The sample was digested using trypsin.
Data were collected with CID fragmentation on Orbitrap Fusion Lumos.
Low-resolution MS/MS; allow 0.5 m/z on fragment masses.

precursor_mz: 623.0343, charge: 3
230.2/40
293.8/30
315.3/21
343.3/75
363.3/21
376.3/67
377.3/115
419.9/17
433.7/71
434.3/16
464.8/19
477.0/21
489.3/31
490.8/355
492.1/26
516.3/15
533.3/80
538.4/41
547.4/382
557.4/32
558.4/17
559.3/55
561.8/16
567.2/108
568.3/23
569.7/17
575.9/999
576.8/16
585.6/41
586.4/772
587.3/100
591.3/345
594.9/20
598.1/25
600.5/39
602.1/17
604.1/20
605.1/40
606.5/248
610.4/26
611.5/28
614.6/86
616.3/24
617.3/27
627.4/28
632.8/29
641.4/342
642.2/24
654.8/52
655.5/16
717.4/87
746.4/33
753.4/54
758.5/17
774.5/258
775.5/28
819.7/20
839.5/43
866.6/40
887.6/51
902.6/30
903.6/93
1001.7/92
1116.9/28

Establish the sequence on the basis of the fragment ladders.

The neutral mass calculated from the precursor m/z 623.0343 and charge 3+ is 1866.081 Da.

We read the y series from the C-terminus, starting from water plus a proton (19.018):
y1 376.3: +357.3 = K(+229.16)
y2 489.3: +113.0 = L/I
y3 586.4: +97.1 = P
y4 717.4: +131.0 = M
y5 774.5: +57.1 = G
y6 887.6: +113.1 = L/I
y7 1001.7: +114.1 = N
The gap from the last y ion to the whole peptide (MH+) is 865.4, which corresponds to residues not identified by this step

b series, N-terminal residue first, counted from a proton (1.007):
b 559.3: +558.3 = residues not identified by this step
b 616.3: +57.0 = G
b 753.4: +137.1 = H
b 866.6: +113.2 = L/I

The steps fix <gap 558.3>GHLNLGMPLK[TMT6plex], where a mass stands for residues that they leave open. L stands for leucine or isoleucine, which have the same mass.

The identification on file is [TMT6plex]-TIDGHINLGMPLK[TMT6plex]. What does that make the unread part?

558.3 = [TMT6plex]-TID (calculated 558.322)
Whole peptide: calculated 1866.080 Da, measured 1866.081.

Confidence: almost certain, 99%
Matched peaks: 376.3 (y1) | 489.3 (y2) | 586.4 (y3) | 293.8 (y3++) | 717.4 (y4) | 774.5 (y5) | 887.6 (y6) | 1001.7 (y7) | 654.8 (y10++) | 559.3 (b3) | 616.3 (b4) | 753.4 (b5) | 377.3 (b5++) | 866.6 (b6) | 433.7 (b6++) | 490.8 (b7++) | 547.4 (b8++) | 575.9 (b9++) | 641.4 (b10++) | 746.4 (b12++) | 567.2 (b9-H2O++ or b9-NH3++) | 587.3 (y3 isotope) | 775.5 (y5 isotope)